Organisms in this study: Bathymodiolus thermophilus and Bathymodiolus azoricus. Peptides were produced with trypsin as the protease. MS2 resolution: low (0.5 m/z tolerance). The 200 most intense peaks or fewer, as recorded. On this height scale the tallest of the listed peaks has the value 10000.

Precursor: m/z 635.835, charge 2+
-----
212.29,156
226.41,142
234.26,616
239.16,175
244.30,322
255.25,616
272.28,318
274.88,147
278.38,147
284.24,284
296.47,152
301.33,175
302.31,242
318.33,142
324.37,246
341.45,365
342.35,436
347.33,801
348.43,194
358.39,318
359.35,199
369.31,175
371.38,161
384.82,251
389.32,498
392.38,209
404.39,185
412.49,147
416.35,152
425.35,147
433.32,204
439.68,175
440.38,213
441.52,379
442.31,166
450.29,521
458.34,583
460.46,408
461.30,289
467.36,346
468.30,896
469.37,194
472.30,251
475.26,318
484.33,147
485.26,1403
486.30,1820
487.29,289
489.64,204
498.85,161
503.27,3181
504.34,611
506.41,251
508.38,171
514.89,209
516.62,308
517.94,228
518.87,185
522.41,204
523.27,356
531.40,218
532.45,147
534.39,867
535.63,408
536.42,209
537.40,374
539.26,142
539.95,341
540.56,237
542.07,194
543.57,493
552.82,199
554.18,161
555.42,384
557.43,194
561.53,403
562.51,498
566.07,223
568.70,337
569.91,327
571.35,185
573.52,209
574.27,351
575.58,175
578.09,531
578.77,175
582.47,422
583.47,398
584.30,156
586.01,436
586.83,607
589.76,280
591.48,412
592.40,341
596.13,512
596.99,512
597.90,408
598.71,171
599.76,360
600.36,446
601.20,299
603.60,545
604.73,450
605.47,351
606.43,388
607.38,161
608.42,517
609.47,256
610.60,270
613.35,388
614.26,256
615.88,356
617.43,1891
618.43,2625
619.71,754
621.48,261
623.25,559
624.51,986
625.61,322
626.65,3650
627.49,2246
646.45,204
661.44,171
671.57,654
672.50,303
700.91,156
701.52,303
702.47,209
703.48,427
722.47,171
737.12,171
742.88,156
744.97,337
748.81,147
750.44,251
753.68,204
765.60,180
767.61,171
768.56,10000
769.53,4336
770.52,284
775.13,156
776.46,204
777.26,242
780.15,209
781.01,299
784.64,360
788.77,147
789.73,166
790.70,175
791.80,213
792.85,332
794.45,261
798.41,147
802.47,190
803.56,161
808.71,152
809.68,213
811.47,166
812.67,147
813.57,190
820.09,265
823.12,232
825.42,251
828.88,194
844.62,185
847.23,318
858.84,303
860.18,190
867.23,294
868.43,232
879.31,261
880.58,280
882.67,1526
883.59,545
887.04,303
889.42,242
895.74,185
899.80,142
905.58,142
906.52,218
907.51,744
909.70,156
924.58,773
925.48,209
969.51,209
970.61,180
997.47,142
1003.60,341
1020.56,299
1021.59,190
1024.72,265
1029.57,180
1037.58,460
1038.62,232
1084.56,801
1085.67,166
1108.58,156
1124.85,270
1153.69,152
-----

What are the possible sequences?
VSDSNPPNILSK
Conf.: 0.99

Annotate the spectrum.
768.56: y7
769.53: y7+i
626.65: p-H2O^2
503.27: b5
486.30: b5-NH3
882.67: y8
485.26: b5-H2O
347.33: y3
1084.56: y10
924.58: b9
907.51: b9-NH3
671.57: y6
234.26: y2
504.34: b5+i
883.59: y8+i
389.32: b4
1037.58: b10
600.36: b6
460.46: y4
475.26: a5
672.50: y6+i
1020.56: b10-NH3
487.29: b5-NH3+i
284.24: b3-H2O
794.45: b8-NH3
302.31: b3
1038.62: b10+i
906.52: b9-H2O
925.48: b9+i
1021.59: b10-NH3+i
1085.67: y10+i

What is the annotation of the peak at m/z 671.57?
The ion y6 gives the peak at m/z 671.57; it corresponds to the last 6 residues (PNILSK), charge 1+.

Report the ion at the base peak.
At m/z 768.56 the ion is y7, which denotes the last 7 residues (PPNILSK), charge 1+.

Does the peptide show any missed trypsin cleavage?
No missed sites.

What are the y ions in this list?
y2, y3, y4, y6, y7, y8 and y10.